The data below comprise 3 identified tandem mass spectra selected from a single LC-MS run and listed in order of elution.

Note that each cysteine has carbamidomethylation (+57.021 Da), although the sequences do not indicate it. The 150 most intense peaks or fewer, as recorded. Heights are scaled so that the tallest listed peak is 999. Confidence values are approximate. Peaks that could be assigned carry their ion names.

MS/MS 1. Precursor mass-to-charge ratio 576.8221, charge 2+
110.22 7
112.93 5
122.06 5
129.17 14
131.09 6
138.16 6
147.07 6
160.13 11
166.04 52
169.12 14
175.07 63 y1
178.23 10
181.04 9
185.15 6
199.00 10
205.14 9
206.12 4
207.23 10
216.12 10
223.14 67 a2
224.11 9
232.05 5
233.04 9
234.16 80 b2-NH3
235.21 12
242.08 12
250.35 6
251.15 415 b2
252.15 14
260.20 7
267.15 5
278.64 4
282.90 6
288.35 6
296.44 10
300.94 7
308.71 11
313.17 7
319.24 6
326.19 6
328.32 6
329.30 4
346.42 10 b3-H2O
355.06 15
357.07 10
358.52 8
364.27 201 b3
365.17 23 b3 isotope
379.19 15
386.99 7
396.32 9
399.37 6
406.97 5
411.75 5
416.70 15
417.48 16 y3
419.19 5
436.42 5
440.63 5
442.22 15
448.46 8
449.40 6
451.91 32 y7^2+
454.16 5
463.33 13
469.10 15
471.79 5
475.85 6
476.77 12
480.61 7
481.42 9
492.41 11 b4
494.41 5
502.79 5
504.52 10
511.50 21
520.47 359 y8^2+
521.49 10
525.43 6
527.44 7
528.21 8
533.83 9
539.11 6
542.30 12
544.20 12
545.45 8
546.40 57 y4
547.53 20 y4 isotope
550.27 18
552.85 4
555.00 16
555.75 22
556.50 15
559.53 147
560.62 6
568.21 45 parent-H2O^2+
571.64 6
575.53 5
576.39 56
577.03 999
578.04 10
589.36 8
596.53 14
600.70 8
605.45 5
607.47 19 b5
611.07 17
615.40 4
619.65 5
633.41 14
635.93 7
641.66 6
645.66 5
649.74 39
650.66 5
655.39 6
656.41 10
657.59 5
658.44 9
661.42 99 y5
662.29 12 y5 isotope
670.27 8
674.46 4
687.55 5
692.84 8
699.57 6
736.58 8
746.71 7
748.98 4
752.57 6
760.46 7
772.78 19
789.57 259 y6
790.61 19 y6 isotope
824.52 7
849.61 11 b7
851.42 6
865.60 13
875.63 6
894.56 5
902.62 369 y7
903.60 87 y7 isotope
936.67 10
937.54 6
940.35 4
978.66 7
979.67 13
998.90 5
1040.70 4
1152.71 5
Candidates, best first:
1. LHLKDEIER (confidence 99%)

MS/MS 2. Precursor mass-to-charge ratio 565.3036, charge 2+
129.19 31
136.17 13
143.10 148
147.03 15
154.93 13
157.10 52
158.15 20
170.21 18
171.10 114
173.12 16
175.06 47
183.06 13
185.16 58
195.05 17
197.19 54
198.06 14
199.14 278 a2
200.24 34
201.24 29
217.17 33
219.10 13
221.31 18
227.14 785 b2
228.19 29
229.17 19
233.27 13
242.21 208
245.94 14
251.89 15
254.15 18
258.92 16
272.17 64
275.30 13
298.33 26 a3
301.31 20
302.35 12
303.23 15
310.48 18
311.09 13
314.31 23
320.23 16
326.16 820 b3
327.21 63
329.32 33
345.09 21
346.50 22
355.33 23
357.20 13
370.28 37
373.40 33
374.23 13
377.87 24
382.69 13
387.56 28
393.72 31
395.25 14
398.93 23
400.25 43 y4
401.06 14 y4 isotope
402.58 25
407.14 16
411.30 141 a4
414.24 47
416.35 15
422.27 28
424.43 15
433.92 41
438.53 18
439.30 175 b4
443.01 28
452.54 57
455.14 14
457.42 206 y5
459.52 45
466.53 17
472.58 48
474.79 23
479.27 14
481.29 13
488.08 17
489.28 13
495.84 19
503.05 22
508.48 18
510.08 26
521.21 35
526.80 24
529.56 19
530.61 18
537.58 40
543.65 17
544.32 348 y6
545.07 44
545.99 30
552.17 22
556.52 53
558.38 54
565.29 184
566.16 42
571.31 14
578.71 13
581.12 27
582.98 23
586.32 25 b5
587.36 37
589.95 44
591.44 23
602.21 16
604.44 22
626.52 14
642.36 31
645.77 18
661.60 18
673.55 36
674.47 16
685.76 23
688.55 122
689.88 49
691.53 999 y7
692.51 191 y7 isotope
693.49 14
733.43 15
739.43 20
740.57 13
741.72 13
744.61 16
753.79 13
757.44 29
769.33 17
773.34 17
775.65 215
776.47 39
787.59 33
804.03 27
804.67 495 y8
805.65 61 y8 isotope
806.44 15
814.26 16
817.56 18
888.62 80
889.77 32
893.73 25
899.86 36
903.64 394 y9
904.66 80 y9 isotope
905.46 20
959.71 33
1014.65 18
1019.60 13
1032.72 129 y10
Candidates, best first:
1. PEVIFSGPAGR (confidence 99%)

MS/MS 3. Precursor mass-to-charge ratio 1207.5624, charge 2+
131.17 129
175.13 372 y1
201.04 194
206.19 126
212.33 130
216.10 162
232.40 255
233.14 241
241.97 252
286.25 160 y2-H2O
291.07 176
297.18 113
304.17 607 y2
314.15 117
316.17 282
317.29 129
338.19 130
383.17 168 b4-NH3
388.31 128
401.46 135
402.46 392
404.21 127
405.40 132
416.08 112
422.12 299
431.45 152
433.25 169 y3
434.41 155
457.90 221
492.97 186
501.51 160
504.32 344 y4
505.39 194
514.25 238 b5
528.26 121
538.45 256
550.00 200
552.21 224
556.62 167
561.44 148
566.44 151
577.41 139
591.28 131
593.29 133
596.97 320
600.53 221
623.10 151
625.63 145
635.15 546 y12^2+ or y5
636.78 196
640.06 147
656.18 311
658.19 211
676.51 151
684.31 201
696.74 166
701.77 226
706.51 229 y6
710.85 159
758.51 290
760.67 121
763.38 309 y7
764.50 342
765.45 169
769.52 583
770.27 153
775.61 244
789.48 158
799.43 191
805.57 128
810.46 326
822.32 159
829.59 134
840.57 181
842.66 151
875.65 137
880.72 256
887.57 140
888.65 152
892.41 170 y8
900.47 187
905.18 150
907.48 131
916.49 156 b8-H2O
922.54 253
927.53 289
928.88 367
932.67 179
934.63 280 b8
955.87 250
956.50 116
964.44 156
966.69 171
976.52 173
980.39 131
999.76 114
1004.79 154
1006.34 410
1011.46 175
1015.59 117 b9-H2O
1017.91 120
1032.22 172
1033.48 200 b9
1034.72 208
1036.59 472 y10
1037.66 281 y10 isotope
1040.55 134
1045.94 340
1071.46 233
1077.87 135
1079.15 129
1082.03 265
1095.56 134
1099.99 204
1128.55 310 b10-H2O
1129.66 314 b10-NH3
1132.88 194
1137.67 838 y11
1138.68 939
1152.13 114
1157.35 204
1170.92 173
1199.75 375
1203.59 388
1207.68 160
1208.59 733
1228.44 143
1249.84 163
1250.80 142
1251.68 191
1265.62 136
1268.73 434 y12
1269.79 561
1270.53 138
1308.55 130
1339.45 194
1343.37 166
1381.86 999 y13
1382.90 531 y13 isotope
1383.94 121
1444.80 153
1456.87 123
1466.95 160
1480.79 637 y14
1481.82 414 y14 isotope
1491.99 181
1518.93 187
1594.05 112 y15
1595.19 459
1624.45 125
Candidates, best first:
1. LQGTNCFLVLMTGSEGAMAEER (confidence 99%)

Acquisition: Biological source: Methylorubrum extorquens PA1. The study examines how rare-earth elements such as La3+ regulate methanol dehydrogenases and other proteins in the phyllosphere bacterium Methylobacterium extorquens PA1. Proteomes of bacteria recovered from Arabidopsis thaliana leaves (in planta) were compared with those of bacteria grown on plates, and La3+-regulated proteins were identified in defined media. The sample: strain: PA1; material: bacterial cells. Proteolytic enzyme: trypsin. Mass spectrometer: Orbitrap Fusion. Fragmentation method: HCD. Fragment m/z values are accurate only to about 0.5.